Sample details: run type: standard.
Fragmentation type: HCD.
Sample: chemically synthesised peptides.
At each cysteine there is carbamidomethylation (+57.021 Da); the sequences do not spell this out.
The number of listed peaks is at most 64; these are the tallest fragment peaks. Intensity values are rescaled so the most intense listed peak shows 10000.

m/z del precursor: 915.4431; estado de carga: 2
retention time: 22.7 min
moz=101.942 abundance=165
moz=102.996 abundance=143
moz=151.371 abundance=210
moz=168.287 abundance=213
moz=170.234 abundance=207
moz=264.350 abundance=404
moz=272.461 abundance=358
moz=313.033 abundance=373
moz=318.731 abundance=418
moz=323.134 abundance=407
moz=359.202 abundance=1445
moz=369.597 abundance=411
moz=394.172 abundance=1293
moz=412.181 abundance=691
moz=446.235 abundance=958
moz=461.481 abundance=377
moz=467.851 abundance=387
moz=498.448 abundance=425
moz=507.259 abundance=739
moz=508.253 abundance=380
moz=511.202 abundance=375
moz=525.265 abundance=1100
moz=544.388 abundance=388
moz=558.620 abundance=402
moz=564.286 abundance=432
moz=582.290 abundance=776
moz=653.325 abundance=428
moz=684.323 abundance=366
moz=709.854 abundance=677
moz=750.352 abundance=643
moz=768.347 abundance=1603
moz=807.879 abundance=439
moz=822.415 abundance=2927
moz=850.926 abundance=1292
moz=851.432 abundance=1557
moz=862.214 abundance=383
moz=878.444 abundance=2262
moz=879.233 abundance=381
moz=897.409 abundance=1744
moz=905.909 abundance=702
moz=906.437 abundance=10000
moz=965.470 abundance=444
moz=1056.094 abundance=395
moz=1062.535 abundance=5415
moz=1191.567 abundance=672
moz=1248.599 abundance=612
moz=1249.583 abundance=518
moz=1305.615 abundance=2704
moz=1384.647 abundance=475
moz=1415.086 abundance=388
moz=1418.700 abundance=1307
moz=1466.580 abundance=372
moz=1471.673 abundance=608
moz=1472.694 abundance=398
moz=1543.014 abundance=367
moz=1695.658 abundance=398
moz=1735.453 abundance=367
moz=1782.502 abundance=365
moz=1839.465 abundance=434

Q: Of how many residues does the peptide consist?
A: Residues: 19.

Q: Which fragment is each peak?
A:
* 323.134 = b4-H2O
* 359.202 = y3
* 394.172 = b5-H2O
* 412.181 = b5
* 446.235 = y4
* 507.259 = b6-H2O
* 525.265 = b6
* 564.286 = b7-H2O
* 582.290 = b7
* 653.325 = y13++
* 709.854 = y14++
* 750.352 = b9-H2O
* 768.347 = b9
* 822.415 = y17++
* 850.926 = y18++
* 851.432 = y18++ isotope
* 878.444 = y8
* 906.437 = precursor-H2O++
* 965.470 = y9
* 1062.535 = y10
* 1191.567 = y11
* 1248.599 = y12
* 1305.615 = y13
* 1384.647 = b15
* 1418.700 = y14
* 1471.673 = b16
* 1472.694 = y15-NH3

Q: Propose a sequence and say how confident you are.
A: EGPGALGGEPSPPTHSPSR
Confidence: 99%